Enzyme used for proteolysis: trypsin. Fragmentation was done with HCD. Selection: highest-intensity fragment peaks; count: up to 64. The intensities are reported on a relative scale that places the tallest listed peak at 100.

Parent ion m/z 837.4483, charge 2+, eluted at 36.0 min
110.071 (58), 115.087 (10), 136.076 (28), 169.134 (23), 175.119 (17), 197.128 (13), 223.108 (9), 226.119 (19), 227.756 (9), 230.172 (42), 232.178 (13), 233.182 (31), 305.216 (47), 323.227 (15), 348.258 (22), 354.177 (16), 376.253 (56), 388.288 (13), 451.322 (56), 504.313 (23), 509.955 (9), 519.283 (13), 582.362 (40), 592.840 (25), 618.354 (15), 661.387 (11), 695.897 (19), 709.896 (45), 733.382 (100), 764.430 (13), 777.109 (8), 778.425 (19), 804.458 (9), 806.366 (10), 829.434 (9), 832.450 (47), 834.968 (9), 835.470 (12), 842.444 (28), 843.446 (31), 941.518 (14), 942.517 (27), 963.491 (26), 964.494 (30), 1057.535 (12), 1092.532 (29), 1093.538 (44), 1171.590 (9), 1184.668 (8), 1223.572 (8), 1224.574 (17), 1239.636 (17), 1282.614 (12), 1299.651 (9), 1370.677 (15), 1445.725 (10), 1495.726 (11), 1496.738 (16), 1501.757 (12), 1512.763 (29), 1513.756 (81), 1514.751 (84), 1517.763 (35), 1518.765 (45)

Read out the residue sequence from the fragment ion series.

Neutral precursor mass: 1672.882 Da, from m/z 837.4483 at charge 2+.

We read the y series from the C-terminus, starting from water plus a proton (19.018):
y1 451.322: +432.304 = K(+304.21)
y2 582.362: +131.040 = M
y4 842.444: +260.082 = a gap that could be E + M
y5 941.518: +99.074 = V
Step from the last y ion to MH+: 732.37 = residues not identified by this step

Beginning at a proton (1.007), read the b ions from the N-terminus:
b1 376.253: +375.246 = A with the terminal +304.21
b2 504.313: +128.060 = Q
b3 618.354: +114.041 = N
b4 733.382: +115.028 = D
b5 832.450: +99.068 = V
b6 963.491: +131.041 = M
b7 1092.532: +129.041 = E
b8 1223.572: +131.040 = M
Step from the last b ion to MH+ less water: 432.31 = K(+304.21)

With a calculated mass of 1672.877 Da, (+304.21)-AQNDVMEMK(+304.21) is the matched peptide.

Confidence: 0.99
What each peak is: tag ion 305.22, a1 348.26, b1 376.25, y1 451.32, b2 504.31, y2 582.36, b3 618.35, b4 733.38, a5 804.46, b5 832.45, y4 842.44, y5 941.52, b6 963.49, b6 M+1 964.49, b7 1092.53, b8 1223.57